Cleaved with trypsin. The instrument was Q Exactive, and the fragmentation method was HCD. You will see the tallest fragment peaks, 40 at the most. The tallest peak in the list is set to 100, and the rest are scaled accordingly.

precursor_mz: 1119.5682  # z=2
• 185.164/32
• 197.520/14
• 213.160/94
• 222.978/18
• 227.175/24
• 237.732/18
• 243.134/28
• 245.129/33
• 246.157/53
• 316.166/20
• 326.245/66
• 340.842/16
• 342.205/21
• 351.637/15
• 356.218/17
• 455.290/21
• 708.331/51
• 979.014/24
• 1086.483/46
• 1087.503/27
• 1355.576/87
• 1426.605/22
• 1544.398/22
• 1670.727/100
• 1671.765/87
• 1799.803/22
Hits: {"IVLIEPFAPGDSYQPSYDAR": "90%"}
Monoisotopic mass: 2237.1004 Da | Explained intensity: 71% | Precursor neutral mass: 2237.122 Da | Residues whose order the peaks leave open: I1-V2, P6-F7, P9-D11, S12-Q14, P15-D18, A19-R20
Peak annotations:
* 246.157 = y2
* 708.331 = y6
* 1086.483 = y9
* 1355.576 = y12
* 1426.605 = y13
* 1670.727 = y15
* 1799.803 = y16
* 213.160 = b2
* 326.245 = b3
* 185.164 = a2
* 227.175 = int LI
* 243.134 = int IE
* 245.129 = int PF
* 316.166 = int PFA
* 356.218 = int LIE